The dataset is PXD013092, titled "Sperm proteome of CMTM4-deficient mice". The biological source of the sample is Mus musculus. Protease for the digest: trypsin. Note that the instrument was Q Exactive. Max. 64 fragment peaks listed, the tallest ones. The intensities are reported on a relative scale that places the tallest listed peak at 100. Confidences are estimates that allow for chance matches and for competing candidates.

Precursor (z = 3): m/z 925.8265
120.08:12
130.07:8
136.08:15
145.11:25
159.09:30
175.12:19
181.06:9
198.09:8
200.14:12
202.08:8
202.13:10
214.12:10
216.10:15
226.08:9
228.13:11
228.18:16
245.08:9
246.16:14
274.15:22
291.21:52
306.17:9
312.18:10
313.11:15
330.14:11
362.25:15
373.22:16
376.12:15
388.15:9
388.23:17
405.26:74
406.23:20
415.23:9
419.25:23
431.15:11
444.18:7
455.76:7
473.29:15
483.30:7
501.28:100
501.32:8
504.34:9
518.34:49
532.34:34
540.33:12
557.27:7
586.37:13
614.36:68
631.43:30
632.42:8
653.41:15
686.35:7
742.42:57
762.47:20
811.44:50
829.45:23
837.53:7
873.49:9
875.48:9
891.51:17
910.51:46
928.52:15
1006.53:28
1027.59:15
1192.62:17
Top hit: [iTRAQ4plex]-EVQLQSVVNSQNLWDEMLLNK[iTRAQ4plex], 99%
Formula: C116[13C]6H199N31[15N]2O38S; Theoretical neutral mass: 2774.4517 Da; Error: +2.2 ppm; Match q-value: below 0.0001; Protein: Thioredoxin domain-containing protein 3 (Nme8, Q715T0); Location: 7-27; Organism: Mus musculus; Precursor neutral mass: 2774.458 Da; Stretches of unproven order: N9-L13
Matched peaks:
ion	m/z
b3	501.28
y2	405.26
b4	614.36
b5	742.42
y1	291.21
b6-18	811.44
y3	518.34
b7-18	910.51
imm(W)	159.09
y4	631.43
y7	1006.53
intact tag	145.11
b6	829.45
b1	274.15
y5	762.47
y6	891.51
y2-17	388.23
y8	1192.62
b2	373.22
a3	473.29
internal QS	216.10
b8	1027.59
b7	928.52
internal DEM	376.12
a1	246.16
a4	586.37
internal VQ-28	200.14
internal NSQ	330.14
internal WDE	431.15
internal VQ	228.13
internal VN	214.12
y6-18	873.49
internal DE	245.08
y3-17	501.32
internal NS	202.08
internal QS-18	198.09
internal NSQN	444.18